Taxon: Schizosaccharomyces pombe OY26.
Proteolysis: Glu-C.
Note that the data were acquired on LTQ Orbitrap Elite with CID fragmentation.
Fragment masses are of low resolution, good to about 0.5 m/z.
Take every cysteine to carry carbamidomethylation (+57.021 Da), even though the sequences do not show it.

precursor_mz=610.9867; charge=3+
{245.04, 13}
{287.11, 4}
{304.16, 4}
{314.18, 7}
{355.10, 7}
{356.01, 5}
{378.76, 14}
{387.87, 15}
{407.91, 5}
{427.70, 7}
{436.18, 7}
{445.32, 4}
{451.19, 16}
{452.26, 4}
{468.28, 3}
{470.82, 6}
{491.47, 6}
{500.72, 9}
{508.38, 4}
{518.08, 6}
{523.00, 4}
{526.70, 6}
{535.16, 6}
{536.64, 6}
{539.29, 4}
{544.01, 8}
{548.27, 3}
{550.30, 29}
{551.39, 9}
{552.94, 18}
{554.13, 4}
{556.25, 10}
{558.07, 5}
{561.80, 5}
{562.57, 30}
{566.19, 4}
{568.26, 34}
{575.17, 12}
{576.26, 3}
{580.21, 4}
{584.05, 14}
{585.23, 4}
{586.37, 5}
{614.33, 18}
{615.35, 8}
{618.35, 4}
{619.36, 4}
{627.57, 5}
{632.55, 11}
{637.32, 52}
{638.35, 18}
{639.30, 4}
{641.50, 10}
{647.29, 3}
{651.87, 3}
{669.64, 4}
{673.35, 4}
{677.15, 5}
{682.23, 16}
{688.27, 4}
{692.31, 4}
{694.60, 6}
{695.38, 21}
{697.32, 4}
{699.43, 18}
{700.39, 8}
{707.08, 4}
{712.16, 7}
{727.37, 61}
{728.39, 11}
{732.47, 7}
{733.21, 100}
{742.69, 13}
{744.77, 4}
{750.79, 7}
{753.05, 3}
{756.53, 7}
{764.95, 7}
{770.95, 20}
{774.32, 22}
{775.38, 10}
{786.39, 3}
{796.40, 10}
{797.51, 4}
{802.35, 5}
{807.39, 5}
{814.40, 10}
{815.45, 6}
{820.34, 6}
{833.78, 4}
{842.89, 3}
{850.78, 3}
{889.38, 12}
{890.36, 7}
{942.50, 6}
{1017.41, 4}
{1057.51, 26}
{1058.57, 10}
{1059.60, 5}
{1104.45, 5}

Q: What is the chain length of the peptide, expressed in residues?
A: 16 amino acid residues.

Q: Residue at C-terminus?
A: Glutamate, i.e. E.

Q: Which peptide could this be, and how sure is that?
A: RLLSSGISQDHSVFRE
Conf.: very strong, 99%

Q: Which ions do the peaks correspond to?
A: b7 at 727.37; y5 at 637.32; y4 at 550.30; b10 at 1057.51; y6 at 774.32; y9++ at 552.94; y5 M+1 at 638.35; a7 at 699.43; b6 at 614.33; y3 at 451.19; y6++ at 387.87; y7 at 889.38; b7 M+1 at 728.39; b10 M+1 at 1058.57; b12++ at 641.50; y6 M+1 at 775.38; b8 at 814.40; b8-H2O at 796.40; y4 M+1 at 551.39; b6 M+1 at 615.35; y7 M+1 at 890.36; b8 M+1 at 815.45; b9 at 942.50; y9 at 1104.45; b8-H2O M+1 at 797.51; y8 at 1017.41; y2-NH3 at 287.11; y2 at 304.16; b5-H2O at 539.29

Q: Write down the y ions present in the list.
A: y2, y3, y4, y5, y6, y7, y8 and y9.

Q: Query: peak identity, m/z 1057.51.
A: mz=1057.51; ion=b10; description=the first 10 residues (RLLSSGISQD), charge 1+

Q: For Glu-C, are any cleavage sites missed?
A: No missed cleavages.

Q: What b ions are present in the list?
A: b6, b7, b8, b9, b10 and b12.